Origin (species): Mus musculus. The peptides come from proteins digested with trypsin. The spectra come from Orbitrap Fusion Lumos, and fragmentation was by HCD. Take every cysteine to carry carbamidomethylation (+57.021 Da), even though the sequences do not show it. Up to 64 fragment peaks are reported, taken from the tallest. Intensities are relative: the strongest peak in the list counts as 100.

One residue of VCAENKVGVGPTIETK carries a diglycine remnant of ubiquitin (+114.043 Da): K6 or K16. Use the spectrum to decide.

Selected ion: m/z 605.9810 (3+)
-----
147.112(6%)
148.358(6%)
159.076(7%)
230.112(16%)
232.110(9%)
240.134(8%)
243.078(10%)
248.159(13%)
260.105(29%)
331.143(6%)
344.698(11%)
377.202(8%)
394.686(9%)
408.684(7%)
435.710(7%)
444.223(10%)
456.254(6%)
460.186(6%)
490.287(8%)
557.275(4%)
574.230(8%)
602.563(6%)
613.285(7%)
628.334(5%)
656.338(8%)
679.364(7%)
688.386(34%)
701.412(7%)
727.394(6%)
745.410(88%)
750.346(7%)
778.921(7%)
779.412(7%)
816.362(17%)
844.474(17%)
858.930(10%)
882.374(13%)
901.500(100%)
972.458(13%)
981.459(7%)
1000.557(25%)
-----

Ion evidence (y6 at 688.386, y7 at 745.410 and y9 at 901.500) fits K6, not K16. The site is K6, that is, VCAENK[GG]VGVGPTIETK.

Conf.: 0.99
Peak assignments: y1 = 147.112; a2 = 232.110; y2 = 248.159; b2 = 260.105; b3 = 331.143; y6++ = 344.698; y3 = 377.202; b6++ = 408.684; internal NK[GG]V = 456.254; b4 = 460.186; y4 = 490.287; b5 = 574.230; y6 = 688.386; y7-H2O = 727.394; y7 = 745.410; y14++ = 778.921; b6 = 816.362; y8 = 844.474; y15++ = 858.930; y9 = 901.500; b8 = 972.458; y10 = 1000.557